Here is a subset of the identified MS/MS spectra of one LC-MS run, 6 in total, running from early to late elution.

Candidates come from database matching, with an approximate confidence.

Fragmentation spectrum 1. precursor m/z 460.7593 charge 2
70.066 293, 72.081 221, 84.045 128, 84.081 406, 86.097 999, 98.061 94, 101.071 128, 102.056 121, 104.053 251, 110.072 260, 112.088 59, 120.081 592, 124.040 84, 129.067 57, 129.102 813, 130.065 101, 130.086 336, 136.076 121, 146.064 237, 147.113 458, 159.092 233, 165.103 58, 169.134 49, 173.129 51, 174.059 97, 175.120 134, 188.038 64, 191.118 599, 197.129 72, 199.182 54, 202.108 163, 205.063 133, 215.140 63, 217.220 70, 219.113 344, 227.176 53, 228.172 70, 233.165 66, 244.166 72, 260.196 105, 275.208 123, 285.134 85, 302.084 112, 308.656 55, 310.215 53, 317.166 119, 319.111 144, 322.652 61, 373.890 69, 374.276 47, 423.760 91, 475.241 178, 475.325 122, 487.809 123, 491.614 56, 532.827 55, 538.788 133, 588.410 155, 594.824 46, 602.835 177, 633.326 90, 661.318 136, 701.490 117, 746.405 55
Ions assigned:
147.113	y1
260.196	y2
215.140	b2
661.318	b6
129.102	y1-H2O
130.086	y1-NH3
197.129	b2-H2O
310.215	b3-H2O
633.326	a6
84.081	imm. K-NH3
86.097	imm. L/I
104.053	imm. M
Candidates:
* TLLM[+15.9949]DALK (confidence 90%)
Modifications: oxidation on M4
Bonds covered: 3 of 7
Taxon: Mus musculus
Observed mass: 919.504 Da

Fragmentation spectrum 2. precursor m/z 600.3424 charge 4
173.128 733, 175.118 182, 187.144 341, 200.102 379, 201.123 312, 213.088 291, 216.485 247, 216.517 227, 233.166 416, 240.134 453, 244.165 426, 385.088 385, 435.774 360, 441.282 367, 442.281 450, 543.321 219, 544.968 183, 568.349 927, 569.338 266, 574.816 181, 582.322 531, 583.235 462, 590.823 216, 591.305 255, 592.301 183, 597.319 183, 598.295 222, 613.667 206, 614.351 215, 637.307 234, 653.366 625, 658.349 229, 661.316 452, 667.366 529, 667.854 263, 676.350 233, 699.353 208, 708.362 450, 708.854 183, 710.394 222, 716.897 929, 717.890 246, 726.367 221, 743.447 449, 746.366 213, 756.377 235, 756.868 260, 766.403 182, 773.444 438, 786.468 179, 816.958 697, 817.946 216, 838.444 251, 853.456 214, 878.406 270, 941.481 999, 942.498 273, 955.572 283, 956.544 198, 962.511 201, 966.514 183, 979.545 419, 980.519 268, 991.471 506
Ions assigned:
568.349	y6
667.366	y12^2
716.897	y13^2
773.444	y14^2
816.958	y15^2
544.968	y15^3
979.545	y18^2
200.102	b2
441.282	b4
653.366	b6
658.349	y12-H2O^2
710.394	b13-NH3^2
Candidates:
* AQKLPDLSLVENKEHKPGPIGK (confidence 90%)
Modifications: none
Bonds covered: 8 of 21
Taxon: Mus musculus
Observed mass: 2397.340 Da

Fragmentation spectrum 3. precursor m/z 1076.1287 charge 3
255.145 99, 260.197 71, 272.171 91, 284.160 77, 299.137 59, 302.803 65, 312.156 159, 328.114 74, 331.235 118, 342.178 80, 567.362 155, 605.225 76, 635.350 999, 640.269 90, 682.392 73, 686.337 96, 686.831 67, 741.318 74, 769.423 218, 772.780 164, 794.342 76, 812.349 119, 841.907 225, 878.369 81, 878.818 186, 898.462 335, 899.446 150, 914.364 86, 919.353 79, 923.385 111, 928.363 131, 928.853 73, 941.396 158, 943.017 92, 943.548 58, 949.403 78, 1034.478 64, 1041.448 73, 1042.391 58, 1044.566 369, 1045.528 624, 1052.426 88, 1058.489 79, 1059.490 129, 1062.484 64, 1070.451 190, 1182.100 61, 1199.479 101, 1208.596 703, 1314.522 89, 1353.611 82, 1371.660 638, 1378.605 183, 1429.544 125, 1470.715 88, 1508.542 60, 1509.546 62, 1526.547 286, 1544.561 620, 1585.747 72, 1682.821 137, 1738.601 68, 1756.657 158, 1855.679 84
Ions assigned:
260.197	y2
331.235	y3
567.362	y5
682.392	y6
769.423	y7
898.462	y8
1045.528	y9
1208.596	y10
1371.660	y11
686.337	y11^2
1470.715	y12
1585.747	y13
1682.821	y14
841.907	y14^2
640.269	b6
741.318	b7
812.349	b8
941.396	b9
1070.451	b10
1199.479	b11
1314.522	b12
1429.544	b13
1544.561	b14
772.780	b14^2
1756.657	b16
878.818	b16^2
1855.679	b17
928.363	b17^2
794.342	b8-H2O
923.385	b9-H2O
1052.426	b10-H2O
1526.547	b14-H2O
1738.601	b16-H2O
919.353	b17-H2O^2
312.156	internal PDV
328.114	internal DDP
Candidates:
* ESASQHTAEEEDDDPDVYYFESDHVALK (confidence 99%)
Modifications: none
Bonds covered: 20 of 27
Taxon: Mus musculus
Observed mass: 3225.364 Da

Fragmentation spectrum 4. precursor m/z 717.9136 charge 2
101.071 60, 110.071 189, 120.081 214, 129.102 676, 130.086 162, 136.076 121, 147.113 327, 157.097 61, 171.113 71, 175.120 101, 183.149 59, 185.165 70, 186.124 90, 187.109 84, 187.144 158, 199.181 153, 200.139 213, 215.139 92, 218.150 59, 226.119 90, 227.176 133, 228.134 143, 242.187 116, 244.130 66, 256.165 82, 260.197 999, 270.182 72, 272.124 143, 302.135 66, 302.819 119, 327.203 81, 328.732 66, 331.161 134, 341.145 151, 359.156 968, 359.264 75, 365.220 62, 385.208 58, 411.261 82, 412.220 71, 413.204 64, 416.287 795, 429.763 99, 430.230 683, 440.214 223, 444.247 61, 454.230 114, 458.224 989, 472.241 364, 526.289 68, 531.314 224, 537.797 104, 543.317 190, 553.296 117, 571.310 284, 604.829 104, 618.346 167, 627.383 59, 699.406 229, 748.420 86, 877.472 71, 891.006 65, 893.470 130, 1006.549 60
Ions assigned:
147.113	y1
218.150	y2
365.220	y3
893.470	y8
1006.549	y9
604.829	y11^2
227.176	b2
129.102	y1-H2O
130.086	y1-NH3
200.139	y2-H2O
411.261	b4-H2O
199.181	a2
120.081	imm. F
Candidates:
* LLTTIGKDLDFAK (confidence 90%)
Modifications: none
Bonds covered: 6 of 12
Taxon: Mus musculus
Observed mass: 1433.813 Da

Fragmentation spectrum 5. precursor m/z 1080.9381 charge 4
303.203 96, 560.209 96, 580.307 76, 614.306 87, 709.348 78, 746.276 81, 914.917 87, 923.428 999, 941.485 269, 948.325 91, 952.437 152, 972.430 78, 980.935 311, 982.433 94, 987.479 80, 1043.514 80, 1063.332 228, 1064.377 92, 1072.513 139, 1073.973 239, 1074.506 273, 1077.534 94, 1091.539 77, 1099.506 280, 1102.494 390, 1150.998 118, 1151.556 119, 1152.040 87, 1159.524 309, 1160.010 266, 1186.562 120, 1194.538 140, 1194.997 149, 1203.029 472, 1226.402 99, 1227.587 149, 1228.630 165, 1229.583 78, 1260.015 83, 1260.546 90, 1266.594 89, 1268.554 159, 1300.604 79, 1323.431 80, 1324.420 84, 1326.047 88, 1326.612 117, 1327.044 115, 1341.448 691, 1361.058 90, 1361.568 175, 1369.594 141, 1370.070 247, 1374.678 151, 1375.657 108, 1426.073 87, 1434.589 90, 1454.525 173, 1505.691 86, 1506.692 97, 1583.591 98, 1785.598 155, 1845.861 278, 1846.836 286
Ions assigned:
303.203	y3
580.307	y5
709.348	y6
952.437	y8
1099.506	y9
1227.587	y10
614.306	y10^2
1374.678	y11
1505.691	y12
1845.861	y15
923.428	y15^2
980.935	y16^2
1073.973	y17^2
1102.494	y18^2
1159.524	y19^2
1203.029	y20^2
1268.554	y21^2
1326.047	y22^2
1369.594	y23^2
746.276	b7
948.325	b9
1226.402	b11
1341.448	b12
1454.525	b13
1583.591	b14
914.917	y15-NH3^2
972.430	y16-NH3^2
1150.998	y19-NH3^2
1194.538	y20-NH3^2
1260.015	y21-NH3^2
1361.058	y23-NH3^2
1323.431	b12-H2O
1324.420	b12-NH3
1361.568	y23-NH3^2 M+1
1506.692	y12 M+1
Candidates:
* WEGGDSNSDDYDLESDMSNGWDPNEMFKFNEENYGVK (confidence 99%)
Modifications: none
Bonds covered: 22 of 36
Taxon: Mus musculus
Observed mass: 4319.723 Da

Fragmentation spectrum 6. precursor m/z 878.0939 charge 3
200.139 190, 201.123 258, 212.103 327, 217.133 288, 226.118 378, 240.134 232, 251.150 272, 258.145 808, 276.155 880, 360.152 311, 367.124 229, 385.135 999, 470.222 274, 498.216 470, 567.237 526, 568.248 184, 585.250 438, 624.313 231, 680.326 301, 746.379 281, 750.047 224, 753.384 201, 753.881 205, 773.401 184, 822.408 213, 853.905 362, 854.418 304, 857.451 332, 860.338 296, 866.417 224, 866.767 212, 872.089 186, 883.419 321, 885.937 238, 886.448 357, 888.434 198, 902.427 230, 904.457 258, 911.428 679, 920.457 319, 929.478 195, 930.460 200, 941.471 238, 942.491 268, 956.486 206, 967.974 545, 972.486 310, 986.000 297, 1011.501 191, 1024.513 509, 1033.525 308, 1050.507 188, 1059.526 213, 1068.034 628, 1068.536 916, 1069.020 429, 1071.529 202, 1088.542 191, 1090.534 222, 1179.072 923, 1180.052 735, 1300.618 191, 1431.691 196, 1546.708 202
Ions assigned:
276.155	y2
920.457	y7
1033.525	y8
624.313	y10^2
853.905	y14^2
911.428	y15^2
967.974	y16^2
1024.513	y17^2
1068.034	y18^2
385.135	b4
498.216	b5
585.250	b6
1179.072	b21^2
258.145	y2-H2O
773.401	y6-H2O
902.427	y7-H2O
1431.691	y12-H2O
1059.526	y18-NH3^2
367.124	b4-H2O
567.237	b6-H2O
680.326	b7-H2O
470.222	a5
872.089	parent-H2O^3
201.123	internal LS
1068.536	y18^2 M+1
Candidates:
* [-17.0265]-QASDLSLIDKESDDVLERIMDEK (confidence 90%)
Modifications: cyclisation to pyroglutamate on the N-terminus
Bonds covered: 10 of 22
Taxon: Mus musculus
Observed mass: 2631.260 Da

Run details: The sample was taken from Mus musculus. The sample: strain: NRAS-mutated mouse melanoma cells; material: cultured melanoma cells; medium: HAM F-12 with 10% fetal bovine serum; extract: anti-ARAF immunoprecipitation, on-bead tryptic digest. For digestion, trypsin was used. Spectra were acquired by HCD fragmentation; the instrument was Q Exactive HF-X.